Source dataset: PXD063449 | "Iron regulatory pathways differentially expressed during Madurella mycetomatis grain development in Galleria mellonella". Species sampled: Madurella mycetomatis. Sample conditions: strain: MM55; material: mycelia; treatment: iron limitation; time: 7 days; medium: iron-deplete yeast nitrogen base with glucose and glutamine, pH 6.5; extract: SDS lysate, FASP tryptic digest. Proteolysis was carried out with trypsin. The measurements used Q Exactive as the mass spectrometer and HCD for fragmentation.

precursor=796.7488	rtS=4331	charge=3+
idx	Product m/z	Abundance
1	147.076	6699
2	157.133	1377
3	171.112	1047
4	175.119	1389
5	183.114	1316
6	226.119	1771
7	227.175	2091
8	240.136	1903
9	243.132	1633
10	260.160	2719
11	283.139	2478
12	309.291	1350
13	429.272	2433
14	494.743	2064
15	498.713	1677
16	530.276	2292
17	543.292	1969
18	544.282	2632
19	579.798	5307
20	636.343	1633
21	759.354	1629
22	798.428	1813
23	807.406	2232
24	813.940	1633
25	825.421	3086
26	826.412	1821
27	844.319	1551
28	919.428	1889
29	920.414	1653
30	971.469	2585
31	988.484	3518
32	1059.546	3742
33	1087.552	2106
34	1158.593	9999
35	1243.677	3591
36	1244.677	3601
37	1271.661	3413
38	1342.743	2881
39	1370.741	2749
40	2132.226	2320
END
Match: ESGLRPGQYVAIVGAGGGLGSMAIQ - very likely
PTMs: none | Molecular formula: C103H170N30O33S | Calculated mass: 2387.2267 Da | Protein: alcohol dehydrogenase (MMYC01_200737, A0A175WGF1) | Peptide ends: one end was not made by the enzyme | Order not shown by the fragments: E1-R5, P6-Q8, G14-A23
Ion assignments: y(1) = 147.076 | GL internal = 171.112 | y(2)-NH3 = 243.132 | y(2) = 260.160 | PGQ internal = 283.139 | b(9)++ = 494.743 | b(5) = 543.292 | b(10)++ = 544.282 | b(11)++ = 579.798 | b(12)++ = 636.343 | b(8)-H2O = 807.406 | b(8) = 825.421 | b(9) = 988.484 | b(10) = 1087.552 | b(11) = 1158.593 | a(13) = 1342.743 | b(13) = 1370.741